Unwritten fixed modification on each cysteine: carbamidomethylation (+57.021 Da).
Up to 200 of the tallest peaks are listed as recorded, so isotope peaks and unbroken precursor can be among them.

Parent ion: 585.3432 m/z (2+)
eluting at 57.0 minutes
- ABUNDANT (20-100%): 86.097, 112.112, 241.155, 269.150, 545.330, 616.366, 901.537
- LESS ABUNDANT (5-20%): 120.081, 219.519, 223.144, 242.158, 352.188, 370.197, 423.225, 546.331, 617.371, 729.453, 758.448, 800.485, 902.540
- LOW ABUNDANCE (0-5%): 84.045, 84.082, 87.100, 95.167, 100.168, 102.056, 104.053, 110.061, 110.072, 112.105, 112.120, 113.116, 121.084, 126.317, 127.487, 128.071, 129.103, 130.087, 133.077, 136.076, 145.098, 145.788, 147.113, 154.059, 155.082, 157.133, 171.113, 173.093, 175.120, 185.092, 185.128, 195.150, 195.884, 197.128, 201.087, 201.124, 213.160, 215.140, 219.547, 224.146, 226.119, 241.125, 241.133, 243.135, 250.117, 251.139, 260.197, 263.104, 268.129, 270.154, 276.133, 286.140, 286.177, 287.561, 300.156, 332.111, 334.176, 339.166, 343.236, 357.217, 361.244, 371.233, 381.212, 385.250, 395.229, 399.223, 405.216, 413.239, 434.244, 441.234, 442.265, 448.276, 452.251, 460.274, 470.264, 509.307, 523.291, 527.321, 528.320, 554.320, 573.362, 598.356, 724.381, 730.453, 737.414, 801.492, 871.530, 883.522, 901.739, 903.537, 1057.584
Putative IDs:
  (+26)-EITALAPSTIK | 0.85
Theoretical neutral mass: 1168.6703 Da
Error: +1.3 ppm
Bonds covered: 9 of 10
Assigned peaks: 241.16 -> a(2), 901.54 -> y(9), 545.33 -> y(5), 86.10 -> imm(L/I), 269.15 -> b(2), 616.37 -> y(6), 902.54 -> y(9) isotope, 729.45 -> y(7), 352.19 -> b(3)-H2O, 800.49 -> y(8), 242.16 -> a(2) isotope, 370.20 -> b(3), 423.23 -> b(4)-H2O, 546.33 -> y(5) isotope, 617.37 -> y(6) isotope, 441.23 -> b(4), 173.09 -> internal TA, 801.49 -> y(8) isotope, 128.07 -> a(1), 268.13 -> internal PST-H2O, 147.11 -> y(1), 215.14 -> internal IT, 260.20 -> y(2), 730.45 -> y(7) isotope, 129.10 -> y(1)-H2O, 84.08 -> imm(K-NH3), 102.06 -> imm(E), 286.18 -> internal ITA, 286.14 -> internal PST, 84.05 -> imm(E-H2O), 361.24 -> y(3), 130.09 -> y(1)-NH3, 399.22 -> internal PSTI, 155.08 -> internal TA-H2O, 883.52 -> y(9)-H2O, 145.10 -> internal TA-CO, 598.36 -> y(6)-H2O, 413.24 -> a(4), 903.54 -> y(9) 2nd isotope, 270.15 -> b(2) isotope, 197.13 -> internal IT-H2O, 554.32 -> b(5), 185.09 -> internal PS, 185.13 -> internal AL, 448.28 -> y(4), 87.10 -> imm(L/I) isotope, 527.32 -> y(5)-H2O, 343.24 -> y(3)-H2O, 251.14 -> b(2)-H2O, 442.27 -> y(9)-H2O++, 157.13 -> internal AL-CO

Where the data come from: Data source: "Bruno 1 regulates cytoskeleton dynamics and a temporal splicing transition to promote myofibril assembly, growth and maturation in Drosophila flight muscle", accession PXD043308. The sample was taken from Drosophila melanogaster. The sample: material: flight muscle. Digestion enzyme: trypsin. Note that the data were acquired on Q Exactive HF with HCD fragmentation.